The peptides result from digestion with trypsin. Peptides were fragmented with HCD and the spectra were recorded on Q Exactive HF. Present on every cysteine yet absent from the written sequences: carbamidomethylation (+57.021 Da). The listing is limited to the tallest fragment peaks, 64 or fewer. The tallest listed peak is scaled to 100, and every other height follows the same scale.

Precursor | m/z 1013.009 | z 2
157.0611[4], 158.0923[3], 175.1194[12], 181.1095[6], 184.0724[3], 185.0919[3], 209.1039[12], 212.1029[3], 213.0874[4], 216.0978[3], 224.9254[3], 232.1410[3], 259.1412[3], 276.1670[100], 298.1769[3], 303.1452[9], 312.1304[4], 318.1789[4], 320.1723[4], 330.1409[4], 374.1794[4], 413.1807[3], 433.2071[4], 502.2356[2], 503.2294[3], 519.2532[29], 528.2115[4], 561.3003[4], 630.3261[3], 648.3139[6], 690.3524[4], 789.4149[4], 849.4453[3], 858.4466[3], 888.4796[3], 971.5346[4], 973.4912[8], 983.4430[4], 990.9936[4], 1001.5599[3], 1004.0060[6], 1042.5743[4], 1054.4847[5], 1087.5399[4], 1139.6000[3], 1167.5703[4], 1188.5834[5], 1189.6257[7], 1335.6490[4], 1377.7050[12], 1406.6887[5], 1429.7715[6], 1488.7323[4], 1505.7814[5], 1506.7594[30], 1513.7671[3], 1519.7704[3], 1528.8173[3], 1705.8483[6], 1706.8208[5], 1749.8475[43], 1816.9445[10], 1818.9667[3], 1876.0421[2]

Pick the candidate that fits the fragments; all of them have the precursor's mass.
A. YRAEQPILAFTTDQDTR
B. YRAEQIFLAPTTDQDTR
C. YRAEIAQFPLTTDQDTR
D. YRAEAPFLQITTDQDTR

(A)
In terms of matched b and y ions, the counts are 17 for A, 11 for B, 9 for C and 9 for D.

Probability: 0.99
Labelled peaks: y1-NH3 at 158.0923, y1 at 175.1194, y2-NH3 at 259.1412, y2 at 276.1670, b2-NH3 at 303.1452, b2 at 320.1723, b3-NH3 at 374.1794, b4-H2O at 502.2356, b4-NH3 at 503.2294, y4 at 519.2532, b5 at 648.3139, b7 at 858.4466, b8 at 971.5346, y8 at 983.4430, precursor-H2O++ at 1004.0060, b9 at 1042.5743, y9 at 1054.4847, y10 at 1167.5703, b10 at 1189.6257, y12 at 1377.7050, b13-H2O at 1488.7323, y13 at 1505.7814, b13 at 1506.7594, y15 at 1705.8483, b15 at 1749.8475